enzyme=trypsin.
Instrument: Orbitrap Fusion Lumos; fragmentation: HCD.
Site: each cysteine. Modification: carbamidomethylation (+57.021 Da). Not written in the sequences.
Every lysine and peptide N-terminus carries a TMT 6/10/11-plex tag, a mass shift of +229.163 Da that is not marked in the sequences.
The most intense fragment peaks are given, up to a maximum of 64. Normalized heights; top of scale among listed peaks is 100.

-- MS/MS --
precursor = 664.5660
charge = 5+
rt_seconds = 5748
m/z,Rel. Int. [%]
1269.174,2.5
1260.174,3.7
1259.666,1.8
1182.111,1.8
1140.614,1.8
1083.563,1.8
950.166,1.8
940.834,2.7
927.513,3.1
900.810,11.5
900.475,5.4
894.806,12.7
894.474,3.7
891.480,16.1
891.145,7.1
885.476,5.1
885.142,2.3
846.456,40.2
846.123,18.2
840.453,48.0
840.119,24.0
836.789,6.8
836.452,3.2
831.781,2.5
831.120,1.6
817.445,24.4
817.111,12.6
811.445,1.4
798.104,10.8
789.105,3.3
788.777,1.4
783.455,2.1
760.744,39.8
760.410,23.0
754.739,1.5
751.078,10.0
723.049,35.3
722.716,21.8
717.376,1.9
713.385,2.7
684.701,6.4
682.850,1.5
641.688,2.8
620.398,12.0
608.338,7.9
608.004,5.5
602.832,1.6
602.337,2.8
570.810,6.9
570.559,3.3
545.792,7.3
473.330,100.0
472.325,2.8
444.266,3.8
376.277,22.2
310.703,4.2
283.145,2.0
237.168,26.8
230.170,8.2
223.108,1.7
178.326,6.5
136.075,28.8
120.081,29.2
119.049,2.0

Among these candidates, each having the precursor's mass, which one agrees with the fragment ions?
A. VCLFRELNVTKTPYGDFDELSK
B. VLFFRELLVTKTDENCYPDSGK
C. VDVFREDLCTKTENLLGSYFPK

C

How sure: very strong, 99%
Ion assignments: 376.277 [y1] | 473.330 [y2] | 237.168 [y2^2] | 620.398 [y3] | 310.703 [y3^2] | 783.455 [y4] | 927.513 [y6] | 444.266 [b2] | 545.792 [b7^2] | 602.337 [b8^2] | 608.004 [b11^3] | 641.688 [b12^3] | 684.701 [b13^3] | 1083.563 [b14^2] | 722.716 [b14^3] | 760.410 [b15^3] | 798.104 [b16^3] | 817.111 [b17^3] | 846.123 [b18^3] | 900.475 [b19^3] | 1259.666 [b18-H2O^2] | 1260.174 [b18-NH3^2] | 120.081 [Imm-F] | 136.075 [Imm-Y] | 230.170 [intact tag] | 608.338 [b11^3 13C] | 723.049 [b14^3 13C] | 760.744 [b15^3 13C] | 817.445 [b17^3 13C] | 846.456 [b18^3 13C] | 900.810 [b19^3 13C]